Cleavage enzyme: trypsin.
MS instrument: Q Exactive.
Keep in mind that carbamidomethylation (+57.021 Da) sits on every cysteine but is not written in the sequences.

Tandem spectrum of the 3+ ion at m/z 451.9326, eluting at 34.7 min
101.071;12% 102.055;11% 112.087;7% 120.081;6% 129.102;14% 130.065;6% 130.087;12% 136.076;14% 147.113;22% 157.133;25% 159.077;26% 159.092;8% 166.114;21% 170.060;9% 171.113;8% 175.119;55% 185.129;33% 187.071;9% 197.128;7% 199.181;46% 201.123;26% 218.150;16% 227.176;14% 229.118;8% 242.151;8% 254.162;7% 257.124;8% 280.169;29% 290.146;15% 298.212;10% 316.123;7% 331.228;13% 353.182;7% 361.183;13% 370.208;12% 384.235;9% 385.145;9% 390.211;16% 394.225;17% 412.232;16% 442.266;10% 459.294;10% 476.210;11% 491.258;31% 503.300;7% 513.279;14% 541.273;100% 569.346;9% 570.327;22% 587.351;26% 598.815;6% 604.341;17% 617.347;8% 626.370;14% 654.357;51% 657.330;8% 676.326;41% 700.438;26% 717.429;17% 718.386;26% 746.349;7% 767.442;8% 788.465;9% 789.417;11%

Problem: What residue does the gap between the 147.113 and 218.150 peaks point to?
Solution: The spacing comes out at 71.037. That corresponds to alanine (A), residue mass 71.037.

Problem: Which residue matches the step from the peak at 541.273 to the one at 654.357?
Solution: The separation is 113.084, consistent with leucine or isoleucine (L/I) at residue mass 113.084.

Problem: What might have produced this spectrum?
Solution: RPSAEILQQIAK
Reliability: almost certain, 99%

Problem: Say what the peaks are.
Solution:
ion	m/z
imm(Q)	101.071
imm(E)	102.055
imm(R-NH3)	112.087
y1-H2O+	129.102
y1-NH3+	130.087
y1+	147.113
y2-NH3+	201.123
y2+	218.150
b2+	254.162
int(LQQ)	370.208
a4+	384.235
b4+	412.232
y4-NH3+	442.266
y4+	459.294
a5+	513.279
b5+	541.273
y5-NH3+	570.327
y5+	587.351
b11++	604.341
b6+	654.357
y6+	700.438
b7+	767.442